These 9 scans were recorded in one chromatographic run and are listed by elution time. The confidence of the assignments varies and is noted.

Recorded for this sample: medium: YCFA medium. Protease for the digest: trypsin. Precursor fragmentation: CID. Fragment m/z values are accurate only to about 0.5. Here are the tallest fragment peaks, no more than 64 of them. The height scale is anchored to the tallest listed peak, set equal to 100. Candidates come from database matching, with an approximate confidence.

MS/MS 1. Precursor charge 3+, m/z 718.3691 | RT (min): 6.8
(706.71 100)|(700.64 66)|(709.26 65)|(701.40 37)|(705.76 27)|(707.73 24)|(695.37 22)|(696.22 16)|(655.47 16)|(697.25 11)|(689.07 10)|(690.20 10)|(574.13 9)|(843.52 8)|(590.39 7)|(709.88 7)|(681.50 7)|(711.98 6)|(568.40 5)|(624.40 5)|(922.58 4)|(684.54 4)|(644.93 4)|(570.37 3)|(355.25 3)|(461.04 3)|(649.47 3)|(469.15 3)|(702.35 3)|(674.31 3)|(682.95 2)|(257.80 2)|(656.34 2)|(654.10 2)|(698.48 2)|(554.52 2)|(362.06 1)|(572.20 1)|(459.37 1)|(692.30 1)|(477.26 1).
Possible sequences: no peptide assigned

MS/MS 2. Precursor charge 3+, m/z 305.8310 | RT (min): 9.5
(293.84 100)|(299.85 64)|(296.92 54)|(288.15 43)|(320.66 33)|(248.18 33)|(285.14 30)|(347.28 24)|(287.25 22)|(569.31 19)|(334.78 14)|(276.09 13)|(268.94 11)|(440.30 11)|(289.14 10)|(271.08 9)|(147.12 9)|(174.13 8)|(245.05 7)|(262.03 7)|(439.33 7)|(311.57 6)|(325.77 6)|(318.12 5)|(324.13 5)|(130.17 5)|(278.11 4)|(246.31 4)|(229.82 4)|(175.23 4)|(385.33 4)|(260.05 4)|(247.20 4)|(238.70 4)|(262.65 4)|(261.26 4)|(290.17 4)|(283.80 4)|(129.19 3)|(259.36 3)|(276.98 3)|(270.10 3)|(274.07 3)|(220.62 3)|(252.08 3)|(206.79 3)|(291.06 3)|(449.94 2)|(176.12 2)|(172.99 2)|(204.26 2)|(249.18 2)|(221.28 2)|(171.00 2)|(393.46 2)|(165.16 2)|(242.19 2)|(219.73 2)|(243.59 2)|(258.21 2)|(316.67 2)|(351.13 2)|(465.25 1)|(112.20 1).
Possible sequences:
1) M(+15.99)KAFAGFK, about even
Peak assignments:
147.12,y1
174.13,b3²⁺
248.18,a2
276.09,b2 or y2-H2O
285.14,y5²⁺
293.84,y2
299.85,precursor-H2O³⁺
320.66,y6²⁺
347.28,b3
569.31,y5

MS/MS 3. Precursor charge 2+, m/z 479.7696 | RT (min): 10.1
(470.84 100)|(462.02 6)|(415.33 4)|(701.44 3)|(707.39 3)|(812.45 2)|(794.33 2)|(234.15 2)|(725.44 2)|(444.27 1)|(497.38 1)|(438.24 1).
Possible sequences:
1) EQTRPISK, almost certain
Chemical formula: C40H71N13O14
Error: +0.3 ppm
Matched intensity: 92%
Species: Butyrivibrio fibrisolvens
Peak assignments:
234.15,y2
415.33,y7²⁺
444.27,y4
470.84,precursor-H2O²⁺
701.44,y6
707.39,b6-H2O
725.44,b6
794.33,b7-H2O

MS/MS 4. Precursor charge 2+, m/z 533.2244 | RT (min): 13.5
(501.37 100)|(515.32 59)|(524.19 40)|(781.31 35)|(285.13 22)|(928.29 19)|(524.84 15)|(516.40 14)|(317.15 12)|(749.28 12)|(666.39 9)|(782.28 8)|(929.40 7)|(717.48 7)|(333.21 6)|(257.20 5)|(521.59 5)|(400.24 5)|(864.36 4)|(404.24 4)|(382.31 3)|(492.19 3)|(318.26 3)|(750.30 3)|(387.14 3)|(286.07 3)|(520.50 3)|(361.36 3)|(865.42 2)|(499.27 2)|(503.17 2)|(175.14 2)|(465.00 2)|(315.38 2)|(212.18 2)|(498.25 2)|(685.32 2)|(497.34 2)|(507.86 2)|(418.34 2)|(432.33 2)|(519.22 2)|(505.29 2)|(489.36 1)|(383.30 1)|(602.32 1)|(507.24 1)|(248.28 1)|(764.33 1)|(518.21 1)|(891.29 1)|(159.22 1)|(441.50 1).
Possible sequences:
1) HFDSM(+15.99)DAAR, highly likely
Chemical formula: C43H64N14O16S
Error: -0.3 ppm
Matched intensity: 40%
Species: Butyrivibrio fibrisolvens
Peak assignments:
175.14,y1
257.20,a2
285.13,b2
317.15,y3
400.24,b3
524.19,precursor-H2O²⁺
666.39,y6
749.28,b6
750.30,b6 M+1
781.31,y7
782.28,y7 M+1
891.29,b8
928.29,y8
929.40,y8 M+1

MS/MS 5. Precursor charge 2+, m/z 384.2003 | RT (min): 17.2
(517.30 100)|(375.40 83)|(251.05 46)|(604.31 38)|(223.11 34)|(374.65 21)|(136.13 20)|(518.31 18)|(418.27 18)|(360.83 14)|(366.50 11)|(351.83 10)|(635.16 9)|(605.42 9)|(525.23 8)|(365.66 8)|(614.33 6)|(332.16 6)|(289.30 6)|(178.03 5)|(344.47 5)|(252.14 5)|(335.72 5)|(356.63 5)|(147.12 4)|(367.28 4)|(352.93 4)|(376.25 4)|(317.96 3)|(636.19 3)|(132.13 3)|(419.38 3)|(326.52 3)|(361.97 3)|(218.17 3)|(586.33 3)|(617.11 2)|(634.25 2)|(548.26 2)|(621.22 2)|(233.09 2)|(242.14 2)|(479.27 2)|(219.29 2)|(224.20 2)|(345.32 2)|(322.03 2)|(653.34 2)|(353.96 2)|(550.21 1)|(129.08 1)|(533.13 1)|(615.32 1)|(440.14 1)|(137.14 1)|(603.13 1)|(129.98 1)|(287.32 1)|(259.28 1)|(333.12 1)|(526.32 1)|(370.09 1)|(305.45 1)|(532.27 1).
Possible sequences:
1) YSVEAAK, highly likely
Chemical formula: C34H54N8O12
Error: -0.1 ppm
Matched intensity: 65%
Peak assignments:
147.12,y1
218.17,y2
223.11,a2
233.09,b2-H2O
251.05,b2
289.30,y3
332.16,b3-H2O
375.40,precursor-H2O²⁺
418.27,y4
419.38,y4 M+1
517.30,y5
518.31,y5 M+1
586.33,y6-H2O
604.31,y6
605.42,y6 M+1
621.22,b6

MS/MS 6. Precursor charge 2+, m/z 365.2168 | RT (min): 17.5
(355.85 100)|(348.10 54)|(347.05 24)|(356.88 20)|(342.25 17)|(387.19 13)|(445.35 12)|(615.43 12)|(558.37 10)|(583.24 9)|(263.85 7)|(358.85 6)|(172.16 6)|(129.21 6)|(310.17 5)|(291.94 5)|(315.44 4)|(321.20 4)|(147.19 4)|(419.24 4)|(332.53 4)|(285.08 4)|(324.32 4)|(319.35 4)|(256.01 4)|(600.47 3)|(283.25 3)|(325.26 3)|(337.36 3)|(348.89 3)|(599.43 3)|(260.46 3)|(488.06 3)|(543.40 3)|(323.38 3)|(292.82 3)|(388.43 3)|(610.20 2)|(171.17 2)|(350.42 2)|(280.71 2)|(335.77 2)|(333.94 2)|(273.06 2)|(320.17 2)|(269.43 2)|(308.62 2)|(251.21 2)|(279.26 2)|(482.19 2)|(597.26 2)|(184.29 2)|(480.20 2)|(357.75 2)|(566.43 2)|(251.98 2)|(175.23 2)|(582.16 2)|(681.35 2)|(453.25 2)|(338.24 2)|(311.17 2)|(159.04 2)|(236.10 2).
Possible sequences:
1) NGLGQLK, highly likely
Chemical formula: C31H56N10O10
Error: +1.3 ppm
Matched intensity: 40%
Peak assignments:
147.19,y1
172.16,b2
324.32,b4-H2O
342.25,b4
355.85,precursor-H2O²⁺
445.35,y4
558.37,y5
583.24,b6
615.43,y6

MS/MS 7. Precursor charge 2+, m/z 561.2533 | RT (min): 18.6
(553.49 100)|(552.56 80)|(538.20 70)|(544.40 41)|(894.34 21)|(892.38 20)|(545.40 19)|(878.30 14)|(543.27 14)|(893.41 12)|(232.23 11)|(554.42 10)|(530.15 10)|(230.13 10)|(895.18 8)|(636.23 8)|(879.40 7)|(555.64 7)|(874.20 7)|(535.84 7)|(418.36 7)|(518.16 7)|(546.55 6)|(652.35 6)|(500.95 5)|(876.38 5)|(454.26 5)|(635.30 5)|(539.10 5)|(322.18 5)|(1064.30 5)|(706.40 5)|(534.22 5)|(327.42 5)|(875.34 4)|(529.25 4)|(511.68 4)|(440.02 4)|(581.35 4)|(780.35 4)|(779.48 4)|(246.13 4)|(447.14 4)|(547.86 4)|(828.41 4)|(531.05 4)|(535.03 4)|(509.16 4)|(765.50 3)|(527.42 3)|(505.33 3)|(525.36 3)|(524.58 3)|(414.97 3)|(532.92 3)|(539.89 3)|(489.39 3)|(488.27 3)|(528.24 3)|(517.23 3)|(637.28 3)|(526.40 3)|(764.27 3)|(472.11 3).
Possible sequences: unidentified

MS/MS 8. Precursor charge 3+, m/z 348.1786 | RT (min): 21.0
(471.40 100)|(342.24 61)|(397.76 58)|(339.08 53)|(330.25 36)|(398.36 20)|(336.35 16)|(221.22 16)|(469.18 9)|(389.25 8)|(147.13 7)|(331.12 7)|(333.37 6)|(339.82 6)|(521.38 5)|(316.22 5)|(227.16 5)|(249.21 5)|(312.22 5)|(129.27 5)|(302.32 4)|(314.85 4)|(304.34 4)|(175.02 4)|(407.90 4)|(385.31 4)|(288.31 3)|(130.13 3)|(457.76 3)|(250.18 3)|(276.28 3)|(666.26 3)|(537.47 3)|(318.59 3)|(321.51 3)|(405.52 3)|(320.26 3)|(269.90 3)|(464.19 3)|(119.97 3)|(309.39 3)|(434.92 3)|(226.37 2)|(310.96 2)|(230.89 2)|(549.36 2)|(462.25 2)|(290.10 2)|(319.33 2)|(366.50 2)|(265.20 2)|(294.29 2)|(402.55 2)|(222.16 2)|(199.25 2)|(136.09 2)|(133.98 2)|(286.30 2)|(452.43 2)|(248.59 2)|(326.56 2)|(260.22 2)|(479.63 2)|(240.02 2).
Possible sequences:
1) TFKEENFK, highly likely
2) TFSIGFNEK, less likely
More than one peptide fits the precursor and some of the fragments.
Chemical formula: C48H71N11O15
Error: +0.8 ppm
Matched intensity: 46%
Species: Butyrivibrio fibrisolvens
Peak assignments (first sequence):
147.13,y1
221.22,a2
249.21,b2
294.29,y2
342.24,precursor-H2O³⁺
397.76,y6²⁺
471.40,y7²⁺
666.26,y5

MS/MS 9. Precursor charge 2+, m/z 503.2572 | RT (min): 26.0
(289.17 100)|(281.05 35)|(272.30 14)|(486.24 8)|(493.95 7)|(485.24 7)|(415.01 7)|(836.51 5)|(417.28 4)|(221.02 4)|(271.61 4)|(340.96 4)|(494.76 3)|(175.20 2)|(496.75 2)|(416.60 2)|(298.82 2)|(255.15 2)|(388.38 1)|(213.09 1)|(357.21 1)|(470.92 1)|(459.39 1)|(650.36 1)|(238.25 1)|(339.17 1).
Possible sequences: unidentified